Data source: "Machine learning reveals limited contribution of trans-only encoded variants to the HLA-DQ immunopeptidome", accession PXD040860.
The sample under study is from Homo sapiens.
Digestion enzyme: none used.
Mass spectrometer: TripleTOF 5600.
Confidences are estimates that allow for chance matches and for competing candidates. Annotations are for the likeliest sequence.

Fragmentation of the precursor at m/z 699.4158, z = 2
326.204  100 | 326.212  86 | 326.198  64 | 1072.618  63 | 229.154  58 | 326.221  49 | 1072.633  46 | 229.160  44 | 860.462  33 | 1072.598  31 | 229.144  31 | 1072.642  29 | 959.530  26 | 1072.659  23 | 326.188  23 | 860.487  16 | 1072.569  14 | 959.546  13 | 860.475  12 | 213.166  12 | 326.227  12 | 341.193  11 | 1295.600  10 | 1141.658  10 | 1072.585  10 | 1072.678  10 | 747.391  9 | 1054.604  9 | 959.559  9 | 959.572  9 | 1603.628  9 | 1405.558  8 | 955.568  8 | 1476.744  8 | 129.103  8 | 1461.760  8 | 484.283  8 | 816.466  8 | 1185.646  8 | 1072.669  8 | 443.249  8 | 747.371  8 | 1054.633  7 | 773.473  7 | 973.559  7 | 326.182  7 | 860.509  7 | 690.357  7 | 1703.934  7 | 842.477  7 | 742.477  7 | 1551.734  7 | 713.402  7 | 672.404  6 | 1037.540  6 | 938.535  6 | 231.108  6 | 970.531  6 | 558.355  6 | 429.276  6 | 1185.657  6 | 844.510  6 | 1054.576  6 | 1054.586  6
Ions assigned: y2 at 229.154; y3 at 326.204; y11 at 1185.657; b8 at 860.475; b9 at 959.546; b10 at 1072.618; b5-H2O at 484.283; b8-H2O at 842.477; b10-H2O at 1054.604; internal-TEVI at 443.249
First choice: LVSTTKTEVIPPL
ID confidence: 90%
Modifications: none | Formula: C64H112N14O20 | Monoisotopic mass: 1396.8177 Da | Share of listed intensity explained: 26% | Backbone bonds with an ion: 5 of 12 | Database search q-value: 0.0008 | Protein match: Apolipoprotein B-100 (APOB, P04114) | Measured neutral mass: 1396.817 Da